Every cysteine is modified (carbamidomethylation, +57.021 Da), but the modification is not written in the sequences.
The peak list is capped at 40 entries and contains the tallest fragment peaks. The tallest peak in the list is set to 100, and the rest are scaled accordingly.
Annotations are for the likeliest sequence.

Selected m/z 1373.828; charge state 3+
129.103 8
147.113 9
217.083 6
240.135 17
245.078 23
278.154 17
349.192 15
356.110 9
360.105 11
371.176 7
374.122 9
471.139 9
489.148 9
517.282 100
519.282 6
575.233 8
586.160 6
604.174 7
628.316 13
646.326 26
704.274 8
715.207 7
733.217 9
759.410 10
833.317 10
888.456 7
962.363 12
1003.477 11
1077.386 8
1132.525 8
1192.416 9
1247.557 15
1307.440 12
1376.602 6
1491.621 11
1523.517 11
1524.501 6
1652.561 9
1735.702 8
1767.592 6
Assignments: 517.282 (y5) | 646.326 (y6) | 245.078 (internal ED) | 240.135 (b2-H2O) | 278.154 (y2) | 1247.557 (y11) | 349.192 (y3) | 628.316 (y6-H2O) | 1307.440 (b11) | 962.363 (b8) | 1003.477 (y9) | 360.105 (internal EDD) | 1523.517 (b13) | 1491.621 (y13) | 833.317 (b7) | 759.410 (y7) | 1652.561 (b14) | 147.113 (y1) | 374.122 (internal DEE) | 489.148 (internal EEDD) | 1192.416 (b10) | 356.110 (internal DEE-H2O) | 704.274 (b6) | 1132.525 (y10) | 129.103 (y1-H2O) | 1077.386 (b9) | 575.233 (b5) | 1735.702 (y15) | 888.456 (y8) | 371.176 (internal PAAM) | 217.083 (internal SE) | 1767.592 (b15) | 1376.602 (y12)
Best candidate: KEDSDEEEDDDSEEDEEDDEDEDEDEDEIEPAAMK [99%]
Elemental formula: C158H231N37O90S
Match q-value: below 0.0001
Source protein: Nucleolin (NCL, P19338)
Organism: Homo sapiens
Residues the ladder does not order: K1-D5, S12-E13, E16-E20, D21-E22, P31-A32

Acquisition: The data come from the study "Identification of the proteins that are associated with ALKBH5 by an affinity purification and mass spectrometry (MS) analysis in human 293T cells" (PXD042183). The sample derives from Homo sapiens. Nuclear extracts of HA-ALKBH5 293T cells immunoprecipitated with anti-HA antibody and protein A/G beads, run briefly into SDS gel, single gel slice excised, digested, analysed on Q Exactive. The protease used was trypsin. MS2 spectra: HCD, acquired on Q Exactive.